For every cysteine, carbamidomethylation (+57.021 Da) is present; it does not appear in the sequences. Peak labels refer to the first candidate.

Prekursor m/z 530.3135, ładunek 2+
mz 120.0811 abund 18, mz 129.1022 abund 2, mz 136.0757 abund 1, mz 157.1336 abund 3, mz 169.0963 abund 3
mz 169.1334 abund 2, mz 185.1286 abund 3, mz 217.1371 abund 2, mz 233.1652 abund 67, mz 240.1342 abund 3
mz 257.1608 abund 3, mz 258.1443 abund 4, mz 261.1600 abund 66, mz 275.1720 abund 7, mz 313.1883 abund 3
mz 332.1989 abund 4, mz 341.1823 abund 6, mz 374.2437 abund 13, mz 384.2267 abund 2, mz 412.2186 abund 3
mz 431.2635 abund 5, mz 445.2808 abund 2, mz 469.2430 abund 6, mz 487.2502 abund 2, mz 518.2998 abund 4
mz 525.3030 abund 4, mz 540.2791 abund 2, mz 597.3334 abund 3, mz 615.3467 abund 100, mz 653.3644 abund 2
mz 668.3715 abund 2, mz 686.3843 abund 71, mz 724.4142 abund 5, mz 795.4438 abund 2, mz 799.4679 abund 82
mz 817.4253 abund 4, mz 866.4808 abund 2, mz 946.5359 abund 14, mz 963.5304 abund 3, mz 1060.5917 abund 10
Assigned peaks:
y2+ +QK: 275.1720
y4+ +GV: 431.2635
y6+ +PS: 615.3467
y8+ +IA: 799.4679
y9+ +F: 946.5359
b2+ +IF: 261.1600
b3+ +I: 374.2437
b4+ +A: 445.2808
b7+ +PSG: 686.3843
y1-H2O+: 129.1022
y2-H2O+: 257.1608
y2-NH3+: 258.1443
y6-H2O+: 597.3334
b7-H2O+: 668.3715
a2+: 233.1652
internal IA-CO: 157.1336
internal AP: 169.0963
internal IA: 185.1286
internal FIA: 332.1989
internal PSGV: 341.1823
internal PSGVQ: 469.2430
imm(F): 120.0811
Call: IFIAPSGVQK, 99%
PTMs: none | Chemical formula: C50H82N12O13 | Intensity explained: 90% | Cleavages seen: 7 of 9 | Protein match: Probable methylthioribulose-1-phosphate dehydratase (LOC113505814, A0A7E5WUD6) | Residues: 41-50 | Protein's organism: Trichoplusia ni | Order not shown by the fragments: P5-S6, Q9-K10

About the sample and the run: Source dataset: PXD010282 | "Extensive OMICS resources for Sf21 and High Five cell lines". The study covers Spodoptera frugiperda and Trichoplusia ni. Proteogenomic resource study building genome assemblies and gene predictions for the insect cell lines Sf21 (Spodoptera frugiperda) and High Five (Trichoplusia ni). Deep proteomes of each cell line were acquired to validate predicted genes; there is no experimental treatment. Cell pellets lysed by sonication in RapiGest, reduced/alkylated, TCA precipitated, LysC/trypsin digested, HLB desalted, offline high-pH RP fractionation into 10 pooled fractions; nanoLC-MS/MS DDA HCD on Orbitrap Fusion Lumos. Enzyme used for proteolysis: trypsin. The software merged each recognised isotope cluster into one peak at charge 1.